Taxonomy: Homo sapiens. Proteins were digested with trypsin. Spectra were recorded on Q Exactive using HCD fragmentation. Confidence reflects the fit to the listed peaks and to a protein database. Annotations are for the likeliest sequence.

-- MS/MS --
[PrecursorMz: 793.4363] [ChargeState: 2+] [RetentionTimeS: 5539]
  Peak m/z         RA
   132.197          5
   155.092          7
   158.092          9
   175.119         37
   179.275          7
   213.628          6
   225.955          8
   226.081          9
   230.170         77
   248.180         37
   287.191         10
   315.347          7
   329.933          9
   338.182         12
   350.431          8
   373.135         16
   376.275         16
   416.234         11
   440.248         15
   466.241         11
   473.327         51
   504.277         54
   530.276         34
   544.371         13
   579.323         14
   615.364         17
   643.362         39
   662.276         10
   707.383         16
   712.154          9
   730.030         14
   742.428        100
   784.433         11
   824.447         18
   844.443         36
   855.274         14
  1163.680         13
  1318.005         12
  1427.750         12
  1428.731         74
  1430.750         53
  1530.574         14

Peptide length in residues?
11 residues long.

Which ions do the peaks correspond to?
y1-NH3 = 158.09, y1 = 175.12, intact tag = 230.17, b1 = 287.19, y2 = 338.18, b2 = 416.23, b6 2+ = 440.25, y3 = 466.24, b7 2+ = 504.28, b3 = 530.28, y4 = 579.32, a4 = 615.36, b4 = 643.36, y5 = 707.38, b5 = 742.43, prec-H2O 2+ = 784.43, y6 = 844.44

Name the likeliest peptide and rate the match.
(tmt)-GENLVHQIQYR
Conf.: 99%

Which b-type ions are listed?
b1, b2, b3, b4, b5, b6 and b7.

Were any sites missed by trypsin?
None.

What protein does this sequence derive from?
Scavenger receptor cysteine-rich type 1 protein M130 (CD163, Q86VB7), residues 1087 to 1097.